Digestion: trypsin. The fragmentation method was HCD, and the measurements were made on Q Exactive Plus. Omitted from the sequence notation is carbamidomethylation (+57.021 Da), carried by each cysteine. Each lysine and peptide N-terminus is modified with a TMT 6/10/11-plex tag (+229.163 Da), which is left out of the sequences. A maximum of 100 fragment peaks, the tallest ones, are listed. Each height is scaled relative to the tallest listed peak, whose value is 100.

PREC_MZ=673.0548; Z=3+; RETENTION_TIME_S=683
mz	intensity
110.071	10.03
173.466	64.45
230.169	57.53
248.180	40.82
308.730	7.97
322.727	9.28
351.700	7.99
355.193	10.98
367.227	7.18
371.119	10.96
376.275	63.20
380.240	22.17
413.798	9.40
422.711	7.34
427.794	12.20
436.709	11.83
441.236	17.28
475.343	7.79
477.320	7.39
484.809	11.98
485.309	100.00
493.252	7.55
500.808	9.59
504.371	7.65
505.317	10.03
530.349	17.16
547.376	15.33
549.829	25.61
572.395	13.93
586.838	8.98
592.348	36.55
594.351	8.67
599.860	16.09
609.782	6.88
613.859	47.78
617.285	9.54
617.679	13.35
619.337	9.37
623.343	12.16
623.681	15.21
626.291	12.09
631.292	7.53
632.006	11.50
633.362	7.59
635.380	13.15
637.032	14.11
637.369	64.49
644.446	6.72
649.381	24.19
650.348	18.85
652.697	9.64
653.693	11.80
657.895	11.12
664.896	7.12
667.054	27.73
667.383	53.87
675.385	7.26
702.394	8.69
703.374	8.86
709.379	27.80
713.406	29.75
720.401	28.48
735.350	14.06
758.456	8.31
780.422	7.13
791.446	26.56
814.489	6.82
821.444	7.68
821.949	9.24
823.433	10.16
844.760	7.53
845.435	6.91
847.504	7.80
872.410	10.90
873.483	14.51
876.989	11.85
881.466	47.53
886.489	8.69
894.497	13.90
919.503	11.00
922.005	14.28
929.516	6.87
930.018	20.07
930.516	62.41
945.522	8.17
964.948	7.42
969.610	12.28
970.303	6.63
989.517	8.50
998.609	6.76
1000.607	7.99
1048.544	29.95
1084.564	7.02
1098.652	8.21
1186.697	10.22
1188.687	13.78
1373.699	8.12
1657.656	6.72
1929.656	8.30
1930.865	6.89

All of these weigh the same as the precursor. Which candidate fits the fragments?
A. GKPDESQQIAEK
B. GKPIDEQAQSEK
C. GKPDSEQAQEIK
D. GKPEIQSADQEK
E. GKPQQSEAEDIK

Choice B, GKPIDEQAQSEK. How many b and y ions match? 6 for A, 19 for B, 5 for C, 8 for D and 5 for E.

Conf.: confident
Peak identities: 376.275 [y1], 505.317 [y2], 592.348 [y3], 720.401 [y4], 791.446 [y5], 919.503 [y6], 1048.544 [y7], 1373.699 [y10], 644.446 [b2], 322.727 [b2++], 427.794 [b4++], 969.610 [b5], 485.309 [b5++], 1098.652 [b6], 549.829 [b6++], 613.859 [b7++], 649.381 [b8++], 713.406 [b9++], 821.444 [b11++], 702.394 [y4-H2O], 703.374 [y4-NH3], 351.700 [y4-H2O++], 667.054 [precursor-H2O+++], 667.383 [precursor-NH3+++], 230.169 [intact tag], 821.949 [b11++ isotope]